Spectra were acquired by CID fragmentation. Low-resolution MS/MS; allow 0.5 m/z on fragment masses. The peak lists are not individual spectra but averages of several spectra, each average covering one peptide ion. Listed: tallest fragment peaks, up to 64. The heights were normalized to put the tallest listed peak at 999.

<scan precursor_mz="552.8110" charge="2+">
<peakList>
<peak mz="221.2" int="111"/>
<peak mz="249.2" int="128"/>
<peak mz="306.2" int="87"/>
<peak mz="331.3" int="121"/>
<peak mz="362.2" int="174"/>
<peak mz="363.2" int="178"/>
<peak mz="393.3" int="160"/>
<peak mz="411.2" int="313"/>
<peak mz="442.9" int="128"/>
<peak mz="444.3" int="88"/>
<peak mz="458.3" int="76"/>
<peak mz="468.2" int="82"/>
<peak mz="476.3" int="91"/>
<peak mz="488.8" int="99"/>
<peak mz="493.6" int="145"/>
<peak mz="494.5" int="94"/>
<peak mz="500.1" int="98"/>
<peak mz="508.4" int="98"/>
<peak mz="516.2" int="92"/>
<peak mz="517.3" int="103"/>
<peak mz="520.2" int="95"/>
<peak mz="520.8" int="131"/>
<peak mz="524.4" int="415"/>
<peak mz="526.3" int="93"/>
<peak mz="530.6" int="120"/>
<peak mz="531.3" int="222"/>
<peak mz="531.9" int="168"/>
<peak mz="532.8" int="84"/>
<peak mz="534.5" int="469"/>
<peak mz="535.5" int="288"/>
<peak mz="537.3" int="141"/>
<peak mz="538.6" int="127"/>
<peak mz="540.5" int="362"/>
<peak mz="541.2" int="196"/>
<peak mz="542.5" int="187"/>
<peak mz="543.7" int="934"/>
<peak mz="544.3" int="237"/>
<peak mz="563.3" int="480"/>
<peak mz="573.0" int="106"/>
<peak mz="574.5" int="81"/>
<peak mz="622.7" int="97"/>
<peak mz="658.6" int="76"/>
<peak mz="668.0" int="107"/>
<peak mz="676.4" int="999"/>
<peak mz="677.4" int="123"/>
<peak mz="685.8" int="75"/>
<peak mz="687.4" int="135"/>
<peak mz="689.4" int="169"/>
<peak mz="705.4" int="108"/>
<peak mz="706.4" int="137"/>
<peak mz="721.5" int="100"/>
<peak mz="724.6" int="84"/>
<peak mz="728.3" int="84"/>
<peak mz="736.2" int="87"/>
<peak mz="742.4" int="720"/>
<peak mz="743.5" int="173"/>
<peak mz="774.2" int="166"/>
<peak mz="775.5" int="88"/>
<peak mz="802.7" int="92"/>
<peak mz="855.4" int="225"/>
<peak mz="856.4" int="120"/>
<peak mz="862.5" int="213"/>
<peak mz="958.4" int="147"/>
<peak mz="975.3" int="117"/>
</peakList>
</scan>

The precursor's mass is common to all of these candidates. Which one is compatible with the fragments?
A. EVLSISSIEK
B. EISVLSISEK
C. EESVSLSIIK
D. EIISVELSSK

Which one? B, EISVLSISEK. Matched b and y ion counts: 6 for A, 10 for B, 4 for C and 7 for D.

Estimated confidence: 99%
Peak identities:
- 363.2: y3+
- 411.2: b4-H2O+
- 458.3: y4-H2O+
- 476.3: y4+
- 524.4: b5-H2O+
- 543.7: precursor-H2O++
- 563.3: y5+
- 676.4: y6+
- 677.4: y6+ 13C
- 742.4: b7+
- 743.5: b7+ 13C
- 775.5: y7+
- 862.5: y8+